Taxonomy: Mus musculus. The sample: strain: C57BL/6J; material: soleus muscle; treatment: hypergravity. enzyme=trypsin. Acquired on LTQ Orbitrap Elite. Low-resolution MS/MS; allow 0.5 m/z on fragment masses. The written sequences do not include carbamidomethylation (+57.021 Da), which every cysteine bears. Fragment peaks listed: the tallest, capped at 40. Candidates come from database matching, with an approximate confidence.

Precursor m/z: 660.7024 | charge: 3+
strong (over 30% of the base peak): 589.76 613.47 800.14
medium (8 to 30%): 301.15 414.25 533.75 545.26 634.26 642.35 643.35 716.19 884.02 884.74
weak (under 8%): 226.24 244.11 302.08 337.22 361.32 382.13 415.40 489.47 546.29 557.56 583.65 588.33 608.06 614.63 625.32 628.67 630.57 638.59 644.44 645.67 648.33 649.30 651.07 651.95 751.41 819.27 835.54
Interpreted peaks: y5 at 630.57; y11^2+ at 583.65; y16^2+ at 800.14; y17^2+ +A at 835.54; y18^2+ +P at 884.02; y18^3+ at 589.76; y4 or y16^3+ at 533.75; y19^3+ or y5-NH3 at 613.47
Suggested sequence: AAAPAPAPAPAPAPAKPKEEK 0.90
Mods: none; Elemental formula: C90H146N24O26; Mass error: +0.7 ppm; Explained intensity: 59%; Bond coverage: 5 of 20; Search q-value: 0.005; Source protein: Myosin light chain 1/3, skeletal muscle isoform (Myl1, P05977); Position in protein: 11-31